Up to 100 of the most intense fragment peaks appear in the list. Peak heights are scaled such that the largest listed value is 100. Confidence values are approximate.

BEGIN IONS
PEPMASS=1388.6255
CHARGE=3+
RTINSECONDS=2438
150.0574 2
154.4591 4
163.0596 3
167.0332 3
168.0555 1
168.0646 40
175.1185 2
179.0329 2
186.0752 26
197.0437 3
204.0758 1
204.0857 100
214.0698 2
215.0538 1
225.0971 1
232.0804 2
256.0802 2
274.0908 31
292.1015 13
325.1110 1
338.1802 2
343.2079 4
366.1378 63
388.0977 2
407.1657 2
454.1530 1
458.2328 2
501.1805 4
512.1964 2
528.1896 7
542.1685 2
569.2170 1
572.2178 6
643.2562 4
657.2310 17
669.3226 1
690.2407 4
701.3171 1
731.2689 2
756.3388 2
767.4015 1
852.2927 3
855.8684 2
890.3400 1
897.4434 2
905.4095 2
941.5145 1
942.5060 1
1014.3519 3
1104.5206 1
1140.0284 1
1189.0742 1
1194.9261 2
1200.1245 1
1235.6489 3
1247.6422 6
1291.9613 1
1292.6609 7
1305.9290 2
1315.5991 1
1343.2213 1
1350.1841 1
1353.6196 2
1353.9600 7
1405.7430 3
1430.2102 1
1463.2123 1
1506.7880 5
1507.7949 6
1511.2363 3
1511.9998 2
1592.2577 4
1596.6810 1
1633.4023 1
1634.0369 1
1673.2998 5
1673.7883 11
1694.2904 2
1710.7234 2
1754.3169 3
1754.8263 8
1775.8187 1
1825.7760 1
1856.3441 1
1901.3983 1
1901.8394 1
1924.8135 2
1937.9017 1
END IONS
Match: VSVNTANVTLGPQLMEVTVYR carrying about 1873 Da of N-glycan of unsettled composition - fairly high
Precursor neutral mass: 4162.855 Da
Peak labels:
168.0646 oxonium HexNAc-2H2O
175.1185 y1
186.0752 oxonium HexNAc-H2O
204.0857 oxonium HexNAc
274.0908 oxonium NeuAc-H2O
292.1015 oxonium NeuAc
338.1802 y2
366.1378 oxonium HexHexNAc
528.1896 oxonium Hex2HexNAc
657.2310 oxonium HexHexNAcNeuAc
669.3226 b7-NH3
767.4015 b8-H2O
897.4434 y7
1235.6489 y10
1247.6422 Y1++
1292.6609 y11
1405.7430 y12
1430.2102 Y3++
1506.7880 y13
1507.7949 b15-H2O
1511.2363 Y4++
1592.2577 Y5++

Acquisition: Protease used: trypsin. Fragmentation mode: HCD.